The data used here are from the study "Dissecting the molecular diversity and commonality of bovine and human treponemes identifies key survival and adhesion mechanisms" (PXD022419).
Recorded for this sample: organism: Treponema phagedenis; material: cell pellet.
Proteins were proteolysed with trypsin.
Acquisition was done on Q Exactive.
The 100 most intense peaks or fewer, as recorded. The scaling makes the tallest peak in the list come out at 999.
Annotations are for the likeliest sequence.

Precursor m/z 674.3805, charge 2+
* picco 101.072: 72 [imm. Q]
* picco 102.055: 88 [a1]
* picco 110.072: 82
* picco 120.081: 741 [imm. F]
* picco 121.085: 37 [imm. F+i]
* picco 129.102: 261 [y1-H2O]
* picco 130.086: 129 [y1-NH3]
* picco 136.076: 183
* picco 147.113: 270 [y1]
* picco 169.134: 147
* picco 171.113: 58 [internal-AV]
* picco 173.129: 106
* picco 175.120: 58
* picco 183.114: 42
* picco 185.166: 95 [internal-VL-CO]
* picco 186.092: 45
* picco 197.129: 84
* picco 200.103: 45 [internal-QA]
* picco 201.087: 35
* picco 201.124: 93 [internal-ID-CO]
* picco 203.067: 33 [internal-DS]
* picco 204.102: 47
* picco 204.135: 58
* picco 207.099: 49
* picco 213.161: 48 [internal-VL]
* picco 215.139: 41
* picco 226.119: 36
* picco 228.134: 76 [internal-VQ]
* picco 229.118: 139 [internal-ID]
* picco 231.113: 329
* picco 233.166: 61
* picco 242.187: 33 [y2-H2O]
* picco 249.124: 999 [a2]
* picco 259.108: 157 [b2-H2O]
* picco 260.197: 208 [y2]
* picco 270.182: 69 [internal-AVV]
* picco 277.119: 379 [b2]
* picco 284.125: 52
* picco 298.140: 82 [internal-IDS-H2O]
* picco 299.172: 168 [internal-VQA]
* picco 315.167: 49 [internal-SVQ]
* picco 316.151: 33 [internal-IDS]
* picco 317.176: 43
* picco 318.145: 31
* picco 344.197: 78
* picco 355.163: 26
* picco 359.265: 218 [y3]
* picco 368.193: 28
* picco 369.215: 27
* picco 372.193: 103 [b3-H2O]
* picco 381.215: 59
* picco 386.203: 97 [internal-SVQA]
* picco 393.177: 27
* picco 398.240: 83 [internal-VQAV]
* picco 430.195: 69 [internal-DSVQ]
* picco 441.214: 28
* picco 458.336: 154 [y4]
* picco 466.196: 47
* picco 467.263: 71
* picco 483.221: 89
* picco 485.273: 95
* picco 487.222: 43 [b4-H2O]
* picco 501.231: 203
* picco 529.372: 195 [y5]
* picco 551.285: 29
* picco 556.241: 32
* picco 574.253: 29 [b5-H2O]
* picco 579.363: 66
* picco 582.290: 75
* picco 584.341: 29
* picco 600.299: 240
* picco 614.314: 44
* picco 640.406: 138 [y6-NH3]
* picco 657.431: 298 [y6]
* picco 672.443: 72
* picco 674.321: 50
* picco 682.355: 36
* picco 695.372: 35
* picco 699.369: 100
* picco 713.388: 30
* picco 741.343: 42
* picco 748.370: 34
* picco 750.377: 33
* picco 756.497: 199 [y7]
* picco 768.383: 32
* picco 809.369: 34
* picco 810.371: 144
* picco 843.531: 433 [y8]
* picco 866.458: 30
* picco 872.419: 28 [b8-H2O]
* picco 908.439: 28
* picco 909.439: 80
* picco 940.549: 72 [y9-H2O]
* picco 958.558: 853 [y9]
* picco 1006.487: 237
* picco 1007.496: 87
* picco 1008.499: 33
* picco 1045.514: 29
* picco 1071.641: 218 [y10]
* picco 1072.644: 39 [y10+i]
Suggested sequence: EFIDSVQAVVLK
Assignment confidence: 99%
Bonds covered: 10 of 11 | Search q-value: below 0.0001 | Observed mass: 1346.746 Da